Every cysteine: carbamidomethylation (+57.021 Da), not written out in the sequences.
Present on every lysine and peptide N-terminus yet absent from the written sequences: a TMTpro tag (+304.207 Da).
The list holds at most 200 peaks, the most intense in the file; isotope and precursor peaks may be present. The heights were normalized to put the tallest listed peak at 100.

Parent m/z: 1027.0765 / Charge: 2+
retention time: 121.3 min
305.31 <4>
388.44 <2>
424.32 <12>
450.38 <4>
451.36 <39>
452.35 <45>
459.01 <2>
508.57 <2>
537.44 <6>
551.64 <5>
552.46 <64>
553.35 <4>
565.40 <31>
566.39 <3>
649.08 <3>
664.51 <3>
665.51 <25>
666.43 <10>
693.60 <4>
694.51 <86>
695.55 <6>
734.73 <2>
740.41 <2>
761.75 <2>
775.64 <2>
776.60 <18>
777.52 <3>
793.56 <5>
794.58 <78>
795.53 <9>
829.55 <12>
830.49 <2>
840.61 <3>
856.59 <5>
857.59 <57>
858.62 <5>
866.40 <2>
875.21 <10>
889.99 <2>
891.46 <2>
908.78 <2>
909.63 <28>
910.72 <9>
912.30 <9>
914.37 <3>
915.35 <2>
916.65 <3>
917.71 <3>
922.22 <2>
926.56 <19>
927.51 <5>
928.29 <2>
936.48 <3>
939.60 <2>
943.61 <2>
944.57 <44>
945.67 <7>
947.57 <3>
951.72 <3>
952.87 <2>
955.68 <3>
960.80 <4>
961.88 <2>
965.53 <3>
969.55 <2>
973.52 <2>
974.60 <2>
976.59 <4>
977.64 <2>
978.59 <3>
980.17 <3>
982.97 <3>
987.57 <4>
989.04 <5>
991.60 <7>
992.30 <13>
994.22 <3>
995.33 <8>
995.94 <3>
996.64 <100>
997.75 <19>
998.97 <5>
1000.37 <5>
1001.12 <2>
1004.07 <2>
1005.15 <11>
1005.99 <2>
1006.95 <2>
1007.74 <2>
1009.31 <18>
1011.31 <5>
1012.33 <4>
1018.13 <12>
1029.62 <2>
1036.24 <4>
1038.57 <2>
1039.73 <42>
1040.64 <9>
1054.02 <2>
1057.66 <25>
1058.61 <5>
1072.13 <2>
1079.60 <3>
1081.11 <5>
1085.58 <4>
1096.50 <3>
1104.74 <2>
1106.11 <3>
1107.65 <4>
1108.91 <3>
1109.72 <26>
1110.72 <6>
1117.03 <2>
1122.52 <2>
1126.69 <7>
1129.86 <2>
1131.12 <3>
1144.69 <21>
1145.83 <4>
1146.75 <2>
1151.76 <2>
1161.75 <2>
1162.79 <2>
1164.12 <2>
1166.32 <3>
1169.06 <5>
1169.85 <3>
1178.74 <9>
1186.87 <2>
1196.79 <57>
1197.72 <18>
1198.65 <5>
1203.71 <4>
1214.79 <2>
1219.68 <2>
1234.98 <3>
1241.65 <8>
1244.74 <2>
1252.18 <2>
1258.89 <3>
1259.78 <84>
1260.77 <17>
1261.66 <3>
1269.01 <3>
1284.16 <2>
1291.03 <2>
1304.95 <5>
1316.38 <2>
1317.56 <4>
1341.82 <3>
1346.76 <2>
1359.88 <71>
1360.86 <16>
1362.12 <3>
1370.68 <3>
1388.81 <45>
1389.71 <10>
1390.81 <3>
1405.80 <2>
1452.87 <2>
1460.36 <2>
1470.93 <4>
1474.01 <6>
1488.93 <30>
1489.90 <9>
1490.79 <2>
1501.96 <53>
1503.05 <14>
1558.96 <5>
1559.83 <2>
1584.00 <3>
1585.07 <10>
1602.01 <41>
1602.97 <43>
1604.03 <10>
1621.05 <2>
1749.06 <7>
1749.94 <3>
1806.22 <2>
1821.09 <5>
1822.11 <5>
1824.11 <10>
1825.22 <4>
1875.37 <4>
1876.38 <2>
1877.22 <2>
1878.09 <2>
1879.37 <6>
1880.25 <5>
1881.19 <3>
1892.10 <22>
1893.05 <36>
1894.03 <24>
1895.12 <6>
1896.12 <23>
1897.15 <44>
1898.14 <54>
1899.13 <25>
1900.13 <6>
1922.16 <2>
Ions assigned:
424.32 a1
451.36 y1
452.35 b1
537.44 a2
552.46 y2
553.35 y2+i
565.40 b2
566.39 b2+i
665.51 y3
694.51 b3
695.55 b3+i
776.60 y4-H2O
794.58 y4
795.53 y4+i
829.55 a4
857.59 b4
858.62 b4+i
909.63 y5
910.72 y5+i
916.65 a5
926.56 b5-H2O
927.51 b5-H2O+i
944.57 b5
945.67 b5+i
978.59 y6-H2O
996.64 y6
997.75 y6+i
1018.13 precursor-H2O(2+)
1039.73 b6-H2O
1040.64 b6-H2O+i
1057.66 b6
1058.61 b6+i
1109.72 y7
1110.72 y7+i
1126.69 b7-H2O
1144.69 b7
1145.83 b7+i
1178.74 y8-H2O
1196.79 y8
1197.72 y8+i
1241.65 b8-H2O
1259.78 b8
1260.77 b8+i
1341.82 y9-H2O
1359.88 y9
1360.86 y9+i
1370.68 b9-H2O
1388.81 b9
1389.71 b9+i
1470.93 y10-H2O
1488.93 y10
1489.90 y10+i
1501.96 b10
1503.05 b10+i
1584.00 y11-H2O
1602.01 y11
Assignment: FLEYSISDEITK
Assignment confidence: very strong, 99%
Modified residues: only the fixed ones | Formula: C82[13C]14H151N15[15N]4O29 | Theoretical neutral mass: 2052.1276 Da | Explained intensity: 65% | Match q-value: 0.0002 | From protein: Mini-chromosome maintenance complex-binding protein (MCMBP, Q9BTE3) | Residues: 560-571 | Organism: Homo sapiens | Observed mass: 2052.138 Da | Order not fixed by the main ion series: none

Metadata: The sample material stems from Homo sapiens. The study maps protein targets of stereochemically defined, alkyne-tagged tryptoline acrylamide electrophiles (stereoprobes) in human cancer cells. It combines protein-directed and cysteine-directed activity-based protein profiling of compound-treated cells. Each run appears to combine several compound treatments in one multiplexed sample. Experimental condition: strain: Ramos; material: cells. For digestion, trypsin was used. The peptide ions were fragmented by CID. Low-resolution MS/MS; allow 0.5 m/z on fragment masses.